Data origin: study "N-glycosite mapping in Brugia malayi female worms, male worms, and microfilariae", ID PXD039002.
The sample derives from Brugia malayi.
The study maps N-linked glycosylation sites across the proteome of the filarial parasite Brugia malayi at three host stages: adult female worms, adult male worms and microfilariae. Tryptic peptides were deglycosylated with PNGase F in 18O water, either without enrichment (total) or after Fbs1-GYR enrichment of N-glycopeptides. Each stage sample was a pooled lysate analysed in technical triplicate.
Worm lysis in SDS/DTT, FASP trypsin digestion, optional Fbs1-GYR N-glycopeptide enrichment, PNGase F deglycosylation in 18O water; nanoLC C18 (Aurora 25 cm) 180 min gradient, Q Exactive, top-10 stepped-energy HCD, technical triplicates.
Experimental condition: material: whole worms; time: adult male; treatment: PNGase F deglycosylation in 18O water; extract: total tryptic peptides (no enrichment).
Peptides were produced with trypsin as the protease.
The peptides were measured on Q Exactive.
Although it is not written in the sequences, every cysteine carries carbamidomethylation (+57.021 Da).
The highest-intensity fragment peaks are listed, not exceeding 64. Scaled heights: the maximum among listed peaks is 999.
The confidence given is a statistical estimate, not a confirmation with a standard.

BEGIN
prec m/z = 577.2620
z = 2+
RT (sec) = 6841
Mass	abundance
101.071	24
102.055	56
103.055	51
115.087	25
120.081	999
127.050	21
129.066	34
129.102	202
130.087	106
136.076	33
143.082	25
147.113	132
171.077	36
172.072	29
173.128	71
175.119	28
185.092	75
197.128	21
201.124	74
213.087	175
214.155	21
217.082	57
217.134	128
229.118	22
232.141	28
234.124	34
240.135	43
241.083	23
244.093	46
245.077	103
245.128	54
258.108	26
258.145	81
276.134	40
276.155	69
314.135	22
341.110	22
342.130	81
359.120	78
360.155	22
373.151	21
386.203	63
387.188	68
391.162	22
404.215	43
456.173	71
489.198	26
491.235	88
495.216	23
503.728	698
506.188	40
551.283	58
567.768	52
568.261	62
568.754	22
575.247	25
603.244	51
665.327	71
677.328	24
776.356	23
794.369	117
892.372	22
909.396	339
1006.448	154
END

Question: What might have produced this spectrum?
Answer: FPDENFQEK [99%]

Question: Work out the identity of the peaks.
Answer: [(120.081, "imm F"), (503.728, "y8^2"), (909.396, "y7"), (129.102, "y1-18"), (213.087, "int PD"), (1006.448, "y8"), (147.113, "y1"), (217.134, "a2"), (794.369, "y6"), (130.087, "y1-17"), (245.077, "int DE"), (258.145, "y2-18"), (342.130, "int PDE"), (359.120, "int DEN"), (185.092, "int PD-28"), (456.173, "int PDEN"), (665.327, "y5"), (276.155, "y2"), (387.188, "y3-17"), (386.203, "y3-18"), (568.261, "precursor-18^2"), (551.283, "y4"), (217.082, "int DE-28"), (102.055, "imm E"), (245.128, "b2"), (603.244, "b5"), (244.093, "int EN"), (404.215, "y3"), (276.134, "int FQ"), (506.188, "int DENF"), (258.108, "int QE"), (489.198, "b4"), (575.247, "a5"), (101.071, "imm Q"), (776.356, "y6-18"), (495.216, "y8-17^2"), (341.110, "int DEN-18"), (892.372, "y7-17"), (568.754, "precursor-17^2"), (391.162, "int ENF"), (360.155, "b3"), (373.151, "int ENF-18")]

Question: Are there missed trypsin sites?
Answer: None were missed.

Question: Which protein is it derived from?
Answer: Peptidyl-prolyl cis-trans isomerase (Q17246), residues 90 to 98 (other genes whose proteins hold it: 1).

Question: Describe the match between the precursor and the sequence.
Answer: By calculation the m/z is 577.2617, which means an error of +0.6 ppm.